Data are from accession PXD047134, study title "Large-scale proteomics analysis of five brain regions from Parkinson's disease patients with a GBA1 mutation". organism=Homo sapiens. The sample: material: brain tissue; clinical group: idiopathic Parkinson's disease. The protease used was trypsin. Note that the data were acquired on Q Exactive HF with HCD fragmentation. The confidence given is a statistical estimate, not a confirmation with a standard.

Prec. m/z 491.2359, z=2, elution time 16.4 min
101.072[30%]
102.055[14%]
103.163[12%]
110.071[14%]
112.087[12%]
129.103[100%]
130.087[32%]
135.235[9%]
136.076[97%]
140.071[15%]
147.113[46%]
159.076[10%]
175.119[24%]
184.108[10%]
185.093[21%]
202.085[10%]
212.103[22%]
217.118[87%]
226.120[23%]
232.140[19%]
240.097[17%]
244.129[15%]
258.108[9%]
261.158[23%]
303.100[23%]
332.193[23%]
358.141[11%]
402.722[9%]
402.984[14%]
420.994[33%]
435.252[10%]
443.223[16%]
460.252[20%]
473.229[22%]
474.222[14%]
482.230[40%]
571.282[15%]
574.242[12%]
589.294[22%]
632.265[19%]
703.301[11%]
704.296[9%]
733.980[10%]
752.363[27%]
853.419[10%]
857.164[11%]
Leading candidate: QTYEQANK, probability 99%
Error: +0.9 ppm; Explained intensity: 58%; Bonds covered: 6 of 7; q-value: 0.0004; Protein: Disks large homolog 3 (DLG3, Q92796); Location: 758-765; Species: Homo sapiens; Measured neutral mass: 980.457 Da; Order taken from the database: Q1-T2
Identified fragments: y1-H2O = 129.103 | immonium Y = 136.076 | y1 = 147.113 | parent-H2O++ = 482.230 | y1-NH3 = 130.087 | a1 = 101.072 | y6 = 752.363 | y2 = 261.158 | y3 = 332.193 | b2-H2O = 212.103 | y5 = 589.294 | y4 = 460.252 | b5-H2O = 632.265 | int EQ-H2O = 240.097 | y4-NH3 = 443.223 | y5-H2O = 571.282 | y2-NH3 = 244.129 | immonium E = 102.055 | b6-H2O = 703.301 | b6-NH3 = 704.296 | int EQ = 258.108